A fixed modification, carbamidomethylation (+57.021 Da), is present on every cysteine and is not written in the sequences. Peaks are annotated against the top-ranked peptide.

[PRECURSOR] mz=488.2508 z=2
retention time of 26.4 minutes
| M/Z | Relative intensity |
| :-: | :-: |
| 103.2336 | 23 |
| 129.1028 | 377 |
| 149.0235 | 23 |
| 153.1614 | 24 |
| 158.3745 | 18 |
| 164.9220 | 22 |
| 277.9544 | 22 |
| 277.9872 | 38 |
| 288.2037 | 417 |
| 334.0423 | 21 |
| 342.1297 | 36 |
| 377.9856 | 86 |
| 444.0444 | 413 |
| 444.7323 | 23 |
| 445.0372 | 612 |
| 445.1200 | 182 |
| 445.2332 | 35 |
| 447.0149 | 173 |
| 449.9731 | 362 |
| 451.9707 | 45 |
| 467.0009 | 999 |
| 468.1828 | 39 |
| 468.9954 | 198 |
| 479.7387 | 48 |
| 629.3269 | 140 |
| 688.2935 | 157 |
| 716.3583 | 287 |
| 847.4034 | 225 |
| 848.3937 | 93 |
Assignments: 288.2037 y2 | 342.1297 PED internal | 479.7387 precursor-NH3 2+ | 629.3269 y5 | 688.2935 b6 | 716.3583 y6 | 847.4034 y7
Candidate: KMSPEDIR
Confidence in the match: confident, 99%
Elemental formula: C40H70N12O14S
Error: +1.6 ppm
Cleavages seen: 4 of 7
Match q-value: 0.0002
Specificity: one end was not made by the enzyme
Stretches of unproven order: P4-D6, I7-R8

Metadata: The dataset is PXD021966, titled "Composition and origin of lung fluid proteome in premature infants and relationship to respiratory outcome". The sample originates from Homo sapiens. Conditions of this sample: material: tracheal aspirate; clinical group: intubated premature infant with lung injury. Proteolytic enzyme: trypsin. Fragmentation by HCD; spectra measured on Q Exactive.